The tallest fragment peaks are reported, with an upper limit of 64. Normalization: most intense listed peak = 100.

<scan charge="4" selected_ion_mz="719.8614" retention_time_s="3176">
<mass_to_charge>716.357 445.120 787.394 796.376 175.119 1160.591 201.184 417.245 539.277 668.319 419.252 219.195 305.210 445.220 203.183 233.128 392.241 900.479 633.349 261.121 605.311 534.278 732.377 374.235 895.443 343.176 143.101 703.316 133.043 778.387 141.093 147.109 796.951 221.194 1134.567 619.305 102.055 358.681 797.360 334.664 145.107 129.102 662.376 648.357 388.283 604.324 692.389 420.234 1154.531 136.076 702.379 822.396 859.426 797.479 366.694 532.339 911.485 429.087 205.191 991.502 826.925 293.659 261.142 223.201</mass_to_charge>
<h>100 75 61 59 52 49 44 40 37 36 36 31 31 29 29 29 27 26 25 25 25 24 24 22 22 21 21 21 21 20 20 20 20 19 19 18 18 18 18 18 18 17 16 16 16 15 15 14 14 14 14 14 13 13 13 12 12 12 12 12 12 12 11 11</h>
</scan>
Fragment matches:
ion	m/z
y1	175.119
y3	417.245
y5	619.305
y6	716.357
y6^2+	358.681
y7	787.394
y8	900.479
y10	1160.591
y11^2+	796.951
y14^2+	911.485
y15^2+	991.502
b1	392.241
b2	539.277
b3	668.319
b4	796.376
b5	895.443
b3-CH4SO	604.324
b4-CH4SO	732.377
int GGDK[iTRAQ8plex]	662.376
E immonium	102.055
C(cam) immonium	133.043
Y immonium	136.076
cleaved tag	305.210
Call: [iTRAQ8plex]-SM[Oxidation]EQVC[Carbamidomethyl]GGDK[iTRAQ8plex]PYIAPSDLER (confident, 99%)
Modifications: an iTRAQ 8-plex tag on the N-terminus, oxidation on M2, carbamidomethylation on C6 and an iTRAQ 8-plex tag on K10
Order not shown by the fragments: G7-D9, P11-Y12, S16-D17, L18-E19

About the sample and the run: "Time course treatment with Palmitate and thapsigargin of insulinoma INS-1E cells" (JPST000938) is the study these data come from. Sample species: Rattus rattus. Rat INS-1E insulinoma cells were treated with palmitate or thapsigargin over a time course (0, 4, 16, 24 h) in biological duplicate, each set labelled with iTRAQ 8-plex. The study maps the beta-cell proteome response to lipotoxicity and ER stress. Experimental condition: material: INS-1E insulinoma cells; strain: INS-1E. Digestion protease: trypsin. Note that the data were acquired on LTQ Orbitrap Velos with HCD fragmentation.